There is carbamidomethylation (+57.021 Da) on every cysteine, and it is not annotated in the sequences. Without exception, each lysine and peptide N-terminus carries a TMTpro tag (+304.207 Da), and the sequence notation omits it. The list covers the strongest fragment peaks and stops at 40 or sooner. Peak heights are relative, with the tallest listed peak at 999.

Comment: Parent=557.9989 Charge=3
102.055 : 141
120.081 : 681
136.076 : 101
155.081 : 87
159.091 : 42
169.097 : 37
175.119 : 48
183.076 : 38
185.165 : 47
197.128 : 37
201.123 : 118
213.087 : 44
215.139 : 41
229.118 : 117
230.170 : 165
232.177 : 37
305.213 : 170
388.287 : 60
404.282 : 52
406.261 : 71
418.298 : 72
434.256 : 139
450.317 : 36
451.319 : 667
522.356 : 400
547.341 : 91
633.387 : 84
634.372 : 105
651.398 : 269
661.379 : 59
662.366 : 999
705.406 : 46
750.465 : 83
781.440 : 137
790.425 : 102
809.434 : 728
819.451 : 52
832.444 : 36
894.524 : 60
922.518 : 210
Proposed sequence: ELDFLVEAK
Reliability: almost certain, 99%
Alternative assignments: none close
Modifications: only the fixed ones; Intensity explained: 81%; Cleavages seen: 8 of 8
Fragment matches:
immonium E 102.055
immonium F 120.081
internal LD-CO 201.123
internal LD 229.118
intact tag 305.213
a1 406.261
b1 434.256
y1 451.319
y2 522.356
b2 547.341
y3-H2O 633.387
a3 634.372
y3 651.398
b3 662.366
y4 750.465
a4 781.440
b4 809.434
a5 894.524
b5 922.518

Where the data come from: The sample derives from Arabidopsis thaliana. Experimental condition: material: seedlings; medium: MS solid medium. Protease: trypsin. Acquisition details: instrument Q Exactive HF, fragmentation HCD.